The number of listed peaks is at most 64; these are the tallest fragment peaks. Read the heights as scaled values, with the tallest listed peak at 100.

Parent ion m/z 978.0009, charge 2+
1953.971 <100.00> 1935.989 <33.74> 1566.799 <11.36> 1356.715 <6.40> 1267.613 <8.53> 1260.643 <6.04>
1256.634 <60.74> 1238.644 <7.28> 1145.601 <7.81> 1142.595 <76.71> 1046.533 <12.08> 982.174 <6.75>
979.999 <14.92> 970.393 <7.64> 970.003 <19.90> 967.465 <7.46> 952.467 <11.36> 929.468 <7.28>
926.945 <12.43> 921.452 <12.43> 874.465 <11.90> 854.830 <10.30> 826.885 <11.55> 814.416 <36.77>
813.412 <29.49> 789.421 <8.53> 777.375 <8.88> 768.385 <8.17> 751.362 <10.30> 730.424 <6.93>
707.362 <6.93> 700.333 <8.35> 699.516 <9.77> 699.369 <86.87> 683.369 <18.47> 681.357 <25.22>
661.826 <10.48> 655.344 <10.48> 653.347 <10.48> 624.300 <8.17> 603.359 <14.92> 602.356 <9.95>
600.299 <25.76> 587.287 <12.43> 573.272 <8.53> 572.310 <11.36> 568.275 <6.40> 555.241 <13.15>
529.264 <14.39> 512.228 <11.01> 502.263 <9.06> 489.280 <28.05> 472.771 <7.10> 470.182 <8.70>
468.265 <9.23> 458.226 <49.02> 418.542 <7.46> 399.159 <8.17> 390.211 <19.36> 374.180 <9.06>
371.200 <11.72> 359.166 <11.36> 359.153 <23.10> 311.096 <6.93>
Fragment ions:
390.211  y3
458.226  b4
489.280  y4
529.264  b5
600.299  b6
602.356  y5
681.357  b7-H2O
699.369  b7
730.424  y7
813.412  b8
874.465  y9
921.452  y19 2+
1142.595  y12
1238.644  y13-H2O
1256.634  y13
Putative IDs: {"IQTDAAVNPGNSGGALVNTR": 0.99}
Theoretical neutral mass: 1953.9868 Da
Share of listed intensity explained: 42%
Bond coverage: 11 of 19
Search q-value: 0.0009
Cleavage: one end was not made by the enzyme
Order taken from the database: Q2-D4, P9-N11, S12-G13, G14-A15, N18-R20

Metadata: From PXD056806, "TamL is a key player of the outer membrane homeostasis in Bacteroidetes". Species of origin: Flavobacterium johnsoniae. Enzyme: trypsin. Instrument used: timsTOF Pro.